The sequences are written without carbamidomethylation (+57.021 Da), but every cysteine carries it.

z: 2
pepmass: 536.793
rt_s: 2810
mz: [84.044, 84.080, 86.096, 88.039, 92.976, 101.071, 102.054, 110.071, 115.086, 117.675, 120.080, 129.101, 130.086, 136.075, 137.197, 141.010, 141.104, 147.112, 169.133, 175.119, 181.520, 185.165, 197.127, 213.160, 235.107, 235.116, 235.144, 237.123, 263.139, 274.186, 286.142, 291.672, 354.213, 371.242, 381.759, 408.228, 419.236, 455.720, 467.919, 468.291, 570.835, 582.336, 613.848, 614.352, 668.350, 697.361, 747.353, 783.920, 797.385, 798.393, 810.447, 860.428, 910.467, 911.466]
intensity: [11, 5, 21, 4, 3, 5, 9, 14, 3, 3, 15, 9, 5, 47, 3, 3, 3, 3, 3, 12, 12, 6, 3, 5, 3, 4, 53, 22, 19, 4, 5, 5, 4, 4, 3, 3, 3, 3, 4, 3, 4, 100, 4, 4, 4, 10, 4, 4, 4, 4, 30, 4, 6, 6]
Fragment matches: y1 (175.119) | y2 (274.186) | y3 (371.242) | y5 (582.336) | y5++ (291.672) | y6 (697.361) | y7 (810.447) | b2 (263.139) | y3-NH3 (354.213) | a2 (235.144) | int. PV-CO (169.133) | int. VL-CO (185.165) | int. PV (197.127) | int. VL (213.160) | immonium L/I (86.096) | immonium D (88.039) | immonium Y (136.075)
Match: YVLDPNPVR
P(correct): 0.99
Runners-up: none
Formula: C49H77N13O14
Calculated mass: 1071.5713 Da
Bonds covered: 6 of 8
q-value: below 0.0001
From protein: TPPC8 first Ig-like domain-containing protein (TGME49_214610, S8GDL9)
Residues: 468-476
Residues the ladder does not order: Y1-V2, P5-N6

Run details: Sample species: Toxoplasma gondii ME49. Conditions of this sample: strain: ME49; extract: in-gel tryptic digest. Digest: trypsin. The mass spectrometer used for acquisition was Orbitrap Eclipse.